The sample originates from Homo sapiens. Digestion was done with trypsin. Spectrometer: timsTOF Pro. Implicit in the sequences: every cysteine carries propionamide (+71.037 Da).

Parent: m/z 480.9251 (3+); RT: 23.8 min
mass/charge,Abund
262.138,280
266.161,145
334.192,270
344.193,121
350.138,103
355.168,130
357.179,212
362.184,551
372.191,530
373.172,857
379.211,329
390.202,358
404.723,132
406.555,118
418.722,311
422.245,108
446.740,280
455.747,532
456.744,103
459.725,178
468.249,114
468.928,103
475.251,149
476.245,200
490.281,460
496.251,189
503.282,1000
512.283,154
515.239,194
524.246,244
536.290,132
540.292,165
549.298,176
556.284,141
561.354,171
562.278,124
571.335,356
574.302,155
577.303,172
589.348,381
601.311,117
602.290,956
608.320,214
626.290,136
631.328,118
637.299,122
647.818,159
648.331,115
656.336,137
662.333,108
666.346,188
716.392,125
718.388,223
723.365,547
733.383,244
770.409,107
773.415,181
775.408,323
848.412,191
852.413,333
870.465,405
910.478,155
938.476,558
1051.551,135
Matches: {"[-18.0106]-ELHKVEGYIQDK": "75%"}
Measured neutral mass: 1439.753 Da
Marked peaks: y2+ (262.138), int HK (266.161), a3+ (334.192), int EGY (350.138), int IQD (357.179), b3+ (362.184), y3-H2O+ (372.191), y3-NH3+ (373.172), y3+ (390.202), precursor-NH3+++ (475.251), y8++ (476.245), b4+ (490.281), y4+ (503.282), y9++ (540.292), a5+ (561.354), b5-H2O+ (571.335), b5+ (589.348), b11++ (647.818), y5-H2O+ (648.331), y5+ (666.346), b6+ (718.388), y6+ (723.365), b7+ (775.408), y7+ (852.413), a8+ (910.478), b8+ (938.476), b9+ (1051.551)